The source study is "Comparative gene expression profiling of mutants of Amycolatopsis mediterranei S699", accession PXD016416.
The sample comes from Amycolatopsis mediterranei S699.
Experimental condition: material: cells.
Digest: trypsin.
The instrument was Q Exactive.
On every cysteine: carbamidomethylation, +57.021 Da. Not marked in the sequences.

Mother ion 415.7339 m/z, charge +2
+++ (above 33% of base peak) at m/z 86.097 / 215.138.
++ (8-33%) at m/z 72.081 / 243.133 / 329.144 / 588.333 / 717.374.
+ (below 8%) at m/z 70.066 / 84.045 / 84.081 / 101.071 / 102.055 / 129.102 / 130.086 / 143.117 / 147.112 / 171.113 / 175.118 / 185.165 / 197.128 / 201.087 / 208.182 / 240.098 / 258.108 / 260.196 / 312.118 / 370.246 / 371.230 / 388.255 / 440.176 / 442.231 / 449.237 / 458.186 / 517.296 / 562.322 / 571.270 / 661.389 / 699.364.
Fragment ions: 147.11 y1, 260.20 y2, 388.26 y3, 517.30 y4, 588.33 y5, 717.37 y6, 243.13 b2, 571.27 b5, 129.10 y1-H2O, 130.09 y1-NH3, 370.25 y3-H2O, 371.23 y3-NH3, 699.36 y6-H2O, 215.14 a2, 201.09 internal EA, 240.10 internal EQ-H2O, 258.11 internal EQ, 329.14 internal AEQ, 442.23 internal AEQI, 458.19 internal EAEQ, 84.05 imm(E-H2O), 84.08 imm(K-NH3), 86.10 imm(L/I), 101.07 imm(Q), 102.06 imm(E)
Likeliest peptide: LEAEQIK
Probability correct: 0.99
Runners-up: none
Monoisotopic mass: 829.4545 Da; Precursor error: -1.5 ppm; Intensity explained: 88%; Bond coverage: 6 of 6; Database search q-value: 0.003; Measured neutral mass: 829.453 Da; Order not shown by the fragments: none